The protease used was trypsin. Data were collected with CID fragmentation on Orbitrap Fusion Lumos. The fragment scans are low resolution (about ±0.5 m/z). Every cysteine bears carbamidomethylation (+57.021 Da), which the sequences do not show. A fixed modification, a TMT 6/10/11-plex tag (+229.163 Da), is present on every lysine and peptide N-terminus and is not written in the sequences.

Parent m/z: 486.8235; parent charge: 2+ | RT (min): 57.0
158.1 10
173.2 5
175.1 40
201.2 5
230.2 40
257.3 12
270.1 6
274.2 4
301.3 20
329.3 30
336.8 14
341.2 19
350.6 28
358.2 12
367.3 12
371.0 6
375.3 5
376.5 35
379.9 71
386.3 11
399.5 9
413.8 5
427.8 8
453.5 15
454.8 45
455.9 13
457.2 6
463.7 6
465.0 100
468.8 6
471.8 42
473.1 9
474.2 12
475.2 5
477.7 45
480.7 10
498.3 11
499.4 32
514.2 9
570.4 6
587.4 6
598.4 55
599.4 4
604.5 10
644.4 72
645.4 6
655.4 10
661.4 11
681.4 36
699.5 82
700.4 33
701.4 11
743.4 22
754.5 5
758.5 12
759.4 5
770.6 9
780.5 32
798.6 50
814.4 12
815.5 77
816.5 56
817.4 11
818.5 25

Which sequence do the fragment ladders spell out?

A precursor at m/z 486.8235 with charge 2+ means a neutral mass of 971.632 Da.

y series read C-terminus first; origin at water plus a proton (19.018):
y1 175.1: +156.1 = R
y2 274.2: +99.1 = V
y3 375.3: +101.1 = T
y4 474.2: +98.9 = V
y5 587.4: +113.2 = L/I
y6 644.4: +57.0 = G
Taking the last y ion from MH+ leaves 328.2 = V with the terminal +229.16

b ladder from the N-terminus, baseline proton = 1.007:
b1 329.3: +328.3 = V with the terminal +229.16
b2 386.3: +57.0 = G
b3 499.4: +113.1 = L/I
b4 598.4: +99.0 = V
b5 699.5: +101.1 = T
b6 798.6: +99.1 = V
Mass difference, last b ion to MH+ minus H2O: 156.0 = R

Peptide: VGLVTVR | calculated mass: 971.633 Da. Note that the steps do not separate L from I.

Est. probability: 0.99
What each peak is:
| m/z | ion |
|---|---|
| 175.1 | y1+ |
| 274.2 | y2+ |
| 301.3 | a1+ |
| 329.3 | b1+ |
| 358.2 | a2+ or y3-NH3+ |
| 375.3 | y3+ |
| 386.3 | b2+ |
| 457.2 | y4-NH3+ |
| 474.2 | y4+ |
| 475.2 | y4+ M+1 |
| 477.7 | parent-H2O++ |
| 499.4 | b3+ |
| 587.4 | y5+ |
| 598.4 | b4+ |
| 599.4 | b4+ M+1 |
| 644.4 | y6+ |
| 645.4 | y6+ M+1 |
| 699.5 | b5+ |
| 700.4 | b5+ M+1 |
| 770.6 | a6+ |
| 798.6 | b6+ |